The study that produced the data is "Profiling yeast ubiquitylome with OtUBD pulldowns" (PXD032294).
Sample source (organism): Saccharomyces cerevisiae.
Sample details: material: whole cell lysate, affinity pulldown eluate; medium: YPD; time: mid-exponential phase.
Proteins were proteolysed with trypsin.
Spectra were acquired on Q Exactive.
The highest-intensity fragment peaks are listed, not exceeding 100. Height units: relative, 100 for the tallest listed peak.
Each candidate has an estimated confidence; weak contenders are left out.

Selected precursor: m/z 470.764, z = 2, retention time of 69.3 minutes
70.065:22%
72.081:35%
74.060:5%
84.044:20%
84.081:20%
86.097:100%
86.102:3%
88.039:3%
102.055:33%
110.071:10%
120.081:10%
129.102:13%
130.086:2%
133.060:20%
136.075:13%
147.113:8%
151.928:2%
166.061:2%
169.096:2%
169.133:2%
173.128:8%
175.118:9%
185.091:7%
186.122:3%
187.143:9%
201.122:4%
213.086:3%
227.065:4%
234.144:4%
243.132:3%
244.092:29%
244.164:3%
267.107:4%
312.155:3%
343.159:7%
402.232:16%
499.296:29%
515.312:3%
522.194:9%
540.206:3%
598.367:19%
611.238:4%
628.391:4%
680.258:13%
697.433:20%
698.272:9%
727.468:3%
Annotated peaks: P immonium (70.065), V immonium (72.081), Q-NH3 immonium (84.044), L/I immonium (86.097), a1 (88.039), y1 (175.118), b2-NH3 (227.065), b2 (244.092), b3 (343.159), y4 (499.296), y5 (598.367), y6 (697.433)
Call: DQVVPNLR, 0.98
PTMs: none; Matched intensity: 53%; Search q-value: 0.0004; Neutral mass: 939.513 Da